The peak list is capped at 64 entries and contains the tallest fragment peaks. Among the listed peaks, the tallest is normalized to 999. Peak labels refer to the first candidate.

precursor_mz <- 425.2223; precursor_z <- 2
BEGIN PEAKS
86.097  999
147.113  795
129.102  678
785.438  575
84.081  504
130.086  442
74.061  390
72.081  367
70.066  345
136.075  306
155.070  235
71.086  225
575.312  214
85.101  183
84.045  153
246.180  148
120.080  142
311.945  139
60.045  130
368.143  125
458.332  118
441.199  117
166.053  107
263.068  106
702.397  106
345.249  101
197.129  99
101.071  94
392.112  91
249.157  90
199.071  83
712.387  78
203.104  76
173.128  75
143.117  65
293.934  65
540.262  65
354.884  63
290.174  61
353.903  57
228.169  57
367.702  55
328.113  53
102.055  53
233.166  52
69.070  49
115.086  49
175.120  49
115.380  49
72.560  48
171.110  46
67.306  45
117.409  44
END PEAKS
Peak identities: immonium V at 72.081 | immonium E-H2O at 84.045 | immonium K-NH3 at 84.081 | immonium L/I at 86.097 | immonium E at 102.055 | y1-H2O at 129.102 | y1-NH3 at 130.086 | y1 at 147.113 | b2-CH4SO at 199.071 | y2-H2O at 228.169 | y2 at 246.180 | b2 at 263.068 | b3-CH4SO at 328.113 | y3 at 345.249 | b3 at 392.112 | b4-CH4SO at 441.199 | y4 at 458.332 | b5-CH4SO at 540.262 | y6 at 702.397
Peptide candidates:
1. M[Oxidation]DELVVK (0.99)
Precursor mass error: -1.5 ppm; Intensity explained: 53%; Backbone bonds with an ion: 6 of 6; From protein: alpha-L-fucosidase (BKM63_11305, A0A1J7C937); Position in protein: 279-285; Organism: Flavobacterium johnsoniae

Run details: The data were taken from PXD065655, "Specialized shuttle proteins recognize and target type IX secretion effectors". Species of origin: Flavobacterium johnsoniae. Sample conditions: strain: CJ1827 (streptomycin-resistant derivative of ATCC 17061); material: cell lysate; medium: Casitone Yeast Extract (CYE); extract: anti-GFP co-immunoprecipitation after DSSO cross-linking. Protease for the digest: trypsin. Mass spectrometer used: Q Exactive Plus. Fragment peaks have been charge-reduced to 1+ wherever their charge could be determined.